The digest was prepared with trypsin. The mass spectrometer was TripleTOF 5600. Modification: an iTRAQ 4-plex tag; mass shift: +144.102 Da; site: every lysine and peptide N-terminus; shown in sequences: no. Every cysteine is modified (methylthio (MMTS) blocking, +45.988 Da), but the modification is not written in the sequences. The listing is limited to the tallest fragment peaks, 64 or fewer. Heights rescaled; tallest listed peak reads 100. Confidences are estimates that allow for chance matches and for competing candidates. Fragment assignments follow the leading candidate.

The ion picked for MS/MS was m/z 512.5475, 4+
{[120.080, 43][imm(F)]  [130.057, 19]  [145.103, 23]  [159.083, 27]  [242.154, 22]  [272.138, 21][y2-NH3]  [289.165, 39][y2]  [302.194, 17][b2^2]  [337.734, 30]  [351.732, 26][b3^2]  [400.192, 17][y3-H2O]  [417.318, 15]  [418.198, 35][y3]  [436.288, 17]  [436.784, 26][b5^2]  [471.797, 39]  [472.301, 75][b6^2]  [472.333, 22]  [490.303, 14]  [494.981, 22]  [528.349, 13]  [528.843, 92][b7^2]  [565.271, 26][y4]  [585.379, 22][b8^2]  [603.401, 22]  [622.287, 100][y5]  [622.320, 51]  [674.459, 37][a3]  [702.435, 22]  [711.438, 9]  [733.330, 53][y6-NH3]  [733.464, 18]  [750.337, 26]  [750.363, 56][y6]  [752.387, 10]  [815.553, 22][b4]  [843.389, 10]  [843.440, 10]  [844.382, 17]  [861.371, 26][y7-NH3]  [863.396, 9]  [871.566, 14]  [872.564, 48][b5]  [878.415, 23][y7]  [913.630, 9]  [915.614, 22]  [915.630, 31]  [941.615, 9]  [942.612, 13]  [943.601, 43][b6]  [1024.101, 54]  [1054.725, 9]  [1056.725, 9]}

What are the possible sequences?
KWVIGAILQQGFENR (0.99)

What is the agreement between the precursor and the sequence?
The m/z should be 512.5477 in theory, so the error is -0.4 ppm.